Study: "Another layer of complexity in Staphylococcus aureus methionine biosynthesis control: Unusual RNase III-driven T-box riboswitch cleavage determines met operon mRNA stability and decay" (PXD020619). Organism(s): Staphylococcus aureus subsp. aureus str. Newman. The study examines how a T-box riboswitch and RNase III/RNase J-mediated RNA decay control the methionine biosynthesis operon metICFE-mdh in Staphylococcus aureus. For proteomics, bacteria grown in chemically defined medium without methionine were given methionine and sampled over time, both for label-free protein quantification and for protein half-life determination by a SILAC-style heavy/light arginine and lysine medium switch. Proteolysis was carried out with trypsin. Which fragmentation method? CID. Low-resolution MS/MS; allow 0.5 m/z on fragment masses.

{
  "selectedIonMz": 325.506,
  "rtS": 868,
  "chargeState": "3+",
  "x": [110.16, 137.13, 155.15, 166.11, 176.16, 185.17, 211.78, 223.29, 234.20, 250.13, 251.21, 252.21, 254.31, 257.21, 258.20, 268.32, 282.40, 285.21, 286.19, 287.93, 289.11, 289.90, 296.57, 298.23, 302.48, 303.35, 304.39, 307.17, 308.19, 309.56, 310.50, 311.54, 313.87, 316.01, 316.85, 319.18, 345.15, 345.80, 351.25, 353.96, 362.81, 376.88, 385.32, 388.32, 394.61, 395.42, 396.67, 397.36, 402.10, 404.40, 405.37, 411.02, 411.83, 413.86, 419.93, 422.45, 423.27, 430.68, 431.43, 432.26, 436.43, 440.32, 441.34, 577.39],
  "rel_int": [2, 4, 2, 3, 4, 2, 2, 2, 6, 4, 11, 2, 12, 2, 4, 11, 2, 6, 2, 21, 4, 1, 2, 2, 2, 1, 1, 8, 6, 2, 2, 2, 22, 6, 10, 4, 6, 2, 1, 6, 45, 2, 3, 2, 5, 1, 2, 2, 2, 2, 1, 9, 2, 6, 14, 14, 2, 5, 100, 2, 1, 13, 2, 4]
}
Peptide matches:
* IHFHGNNK[Label:13C(6)15N(2)] [0.99]
Mods: a heavy SILAC label on K8; Calculated monoisotopic mass: 973.4973 Da; Bonds covered: 5 of 7; Protein: Diaminopimelate decarboxylase (lysA, A0A0H3KCP4); Species: Staphylococcus aureus; Observed mass: 973.496 Da; Order not shown by the fragments: G5-N7
Ions assigned: 137.13 [y1-H2O], 251.21 [b2], 268.32 [b4 2+], 287.93 [b5-H2O 2+ or y7 3+], 362.81 [y6 2+], 411.02 [b7 2+], 431.43 [y7 2+], 440.32 [y4], 441.34 [y4 M+1], 577.39 [y5]